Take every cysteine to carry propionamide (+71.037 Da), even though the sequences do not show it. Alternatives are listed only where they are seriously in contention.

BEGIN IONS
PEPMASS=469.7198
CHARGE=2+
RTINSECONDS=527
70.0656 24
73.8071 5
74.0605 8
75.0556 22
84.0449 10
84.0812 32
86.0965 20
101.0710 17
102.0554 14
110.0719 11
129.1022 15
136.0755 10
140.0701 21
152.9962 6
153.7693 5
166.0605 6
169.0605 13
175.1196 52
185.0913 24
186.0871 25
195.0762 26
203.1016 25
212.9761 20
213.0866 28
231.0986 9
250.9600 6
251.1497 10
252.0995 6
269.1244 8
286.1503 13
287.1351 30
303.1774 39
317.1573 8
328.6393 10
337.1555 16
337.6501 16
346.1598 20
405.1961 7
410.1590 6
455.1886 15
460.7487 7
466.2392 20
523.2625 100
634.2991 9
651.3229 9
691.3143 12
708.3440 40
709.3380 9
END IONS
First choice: ETGQGYQR
Chance of being right: 99%
Modifications: none
Elemental formula: C38H59N13O15
Monoisotopic mass: 937.4254 Da
Precursor mass error: -0.3 ppm
Bond coverage: 7 of 7
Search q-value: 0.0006
Precursor neutral mass: 937.425 Da
Peak annotations:
immonium T	74.0605
immonium E-H2O	84.0449
immonium Q	101.0710
a1	102.0554
immonium Y	136.0755
y1	175.1196
internal GQ	186.0871
a2	203.1016
b2-H2O	213.0866
b2	231.0986
internal TGQ-H2O	269.1244
y2-NH3	286.1503
internal TGQ	287.1351
y2	303.1774
y6-NH3++	346.1598
y7++	405.1961
b5-H2O	455.1886
y3	466.2392
y4	523.2625
y5-NH3	634.2991
y5	651.3229
y6-NH3	691.3143
y6	708.3440

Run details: Organism of origin: Bos taurus. Recorded for this sample: strain: German Holstein; material: kidney cortex and medulla; medium: total mixed ration, 15% crude protein. The proteins had been digested by trypsin. Measurements were performed with Q Exactive HF as the instrument.